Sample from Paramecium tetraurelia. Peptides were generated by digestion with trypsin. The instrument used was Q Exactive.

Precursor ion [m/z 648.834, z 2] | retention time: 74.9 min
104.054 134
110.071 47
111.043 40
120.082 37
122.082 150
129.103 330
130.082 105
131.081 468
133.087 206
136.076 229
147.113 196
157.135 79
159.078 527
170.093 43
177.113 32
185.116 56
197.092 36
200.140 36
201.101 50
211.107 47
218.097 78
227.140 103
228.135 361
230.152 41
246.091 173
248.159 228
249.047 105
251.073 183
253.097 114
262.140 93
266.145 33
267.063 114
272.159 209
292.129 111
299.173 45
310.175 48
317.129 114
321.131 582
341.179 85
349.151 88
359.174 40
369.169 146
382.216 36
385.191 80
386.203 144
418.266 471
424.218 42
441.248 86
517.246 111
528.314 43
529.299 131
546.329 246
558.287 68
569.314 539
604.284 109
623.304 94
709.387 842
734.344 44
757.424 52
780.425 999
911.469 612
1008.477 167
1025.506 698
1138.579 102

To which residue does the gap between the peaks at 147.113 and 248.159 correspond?
A gap of 101.046 fits threonine (T), residue mass 101.048.

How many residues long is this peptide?
It has 12 residues.

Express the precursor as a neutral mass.
1295.653 Da, obtained as 2 × (m/z − 1.00728).

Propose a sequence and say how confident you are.
SALNMAYQGLTK - very high, 99%

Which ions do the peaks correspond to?
Imm-M at 104.054; y1-H2O at 129.103; a2 at 131.081; Imm-Y at 136.076; y1 at 147.113; b2 at 159.078; internal LN-CO at 200.140; internal NM-CO at 218.097; internal LN at 228.135; y2-H2O at 230.152; internal NM at 246.091; y2 at 248.159; b3 at 272.159; internal YQ at 292.129; internal ALN at 299.173; internal NMA at 317.129; internal YQG at 349.151; internal LNM at 359.174; b4 at 386.203; y4 at 418.266; b5 at 517.246; y5-H2O at 528.314; y5-NH3 at 529.299; y5 at 546.329; y6 at 709.387; y7 at 780.425; y8 at 911.469; y9-NH3 at 1008.477; y9 at 1025.506; y10 at 1138.579